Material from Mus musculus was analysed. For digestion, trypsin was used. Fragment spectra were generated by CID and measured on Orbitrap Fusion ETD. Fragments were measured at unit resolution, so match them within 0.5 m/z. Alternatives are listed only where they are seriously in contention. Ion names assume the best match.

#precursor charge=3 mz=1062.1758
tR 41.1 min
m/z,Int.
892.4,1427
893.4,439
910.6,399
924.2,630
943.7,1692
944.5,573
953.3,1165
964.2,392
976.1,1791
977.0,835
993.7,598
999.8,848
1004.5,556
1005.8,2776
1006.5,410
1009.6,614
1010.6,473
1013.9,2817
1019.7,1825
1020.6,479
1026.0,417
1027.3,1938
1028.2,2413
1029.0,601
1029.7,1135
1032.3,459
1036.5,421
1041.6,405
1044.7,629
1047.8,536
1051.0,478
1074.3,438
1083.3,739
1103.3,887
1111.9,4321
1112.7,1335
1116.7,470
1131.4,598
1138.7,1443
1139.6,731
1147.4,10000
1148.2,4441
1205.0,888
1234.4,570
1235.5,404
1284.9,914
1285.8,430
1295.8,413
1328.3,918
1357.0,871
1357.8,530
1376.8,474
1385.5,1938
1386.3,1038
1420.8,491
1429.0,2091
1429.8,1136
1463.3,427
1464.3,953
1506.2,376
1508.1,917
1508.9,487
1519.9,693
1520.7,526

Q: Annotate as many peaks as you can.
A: 892.4 b10, 893.4 b10 isotope, 943.7 y15 2+, 976.1 b20 2+ or b28 3+, 1005.8 y28 3+, 1027.3 y17 2+, 1111.9 y19 2+, 1147.4 y20 2+, 1205.0 y21 2+, 1284.9 y22 2+, 1328.3 y23 2+, 1357.0 y24 2+, 1385.5 y25 2+, 1429.0 y26 2+, 1463.3 b28 2+, 1464.3 y27 2+, 1508.1 y28 2+, 1519.9 b29 2+

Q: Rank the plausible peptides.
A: VASASGGSC(+57.02)DAPAPAPFNHRPGRPYC(+57.02)PFIK (confidence 99%)